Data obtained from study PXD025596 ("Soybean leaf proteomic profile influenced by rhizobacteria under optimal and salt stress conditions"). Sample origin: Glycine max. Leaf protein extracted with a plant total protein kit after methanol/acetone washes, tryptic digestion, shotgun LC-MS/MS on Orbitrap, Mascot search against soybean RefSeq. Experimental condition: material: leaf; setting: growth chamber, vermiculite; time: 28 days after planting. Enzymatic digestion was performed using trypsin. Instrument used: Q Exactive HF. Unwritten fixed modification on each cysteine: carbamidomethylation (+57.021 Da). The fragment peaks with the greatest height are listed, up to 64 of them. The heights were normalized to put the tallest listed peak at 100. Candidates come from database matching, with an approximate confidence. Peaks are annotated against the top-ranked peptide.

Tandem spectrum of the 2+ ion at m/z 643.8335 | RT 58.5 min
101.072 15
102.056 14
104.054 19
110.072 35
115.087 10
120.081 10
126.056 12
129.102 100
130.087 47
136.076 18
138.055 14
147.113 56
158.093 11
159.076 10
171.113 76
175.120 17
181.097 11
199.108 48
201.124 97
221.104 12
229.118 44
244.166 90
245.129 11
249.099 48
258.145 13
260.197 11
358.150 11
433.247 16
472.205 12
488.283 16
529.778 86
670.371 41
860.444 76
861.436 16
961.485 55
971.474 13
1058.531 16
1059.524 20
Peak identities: y1-H2O at 129.102, a2 at 201.124, y10++ at 529.778, y8 at 860.444, y1 at 147.113, y9 at 961.485, y1-NH3 at 130.087, b2 at 229.118, y10 at 1058.531, immonium E at 102.056, PTSDA internal at 472.205, y2 at 260.197
Interpretation: VEPTSDANNVLK
Match probability: 90%
Other possibilities: none
Modifications: none; Molecular formula: C54H91N15O21; Theoretical neutral mass: 1285.6514 Da; Explained intensity: 50%; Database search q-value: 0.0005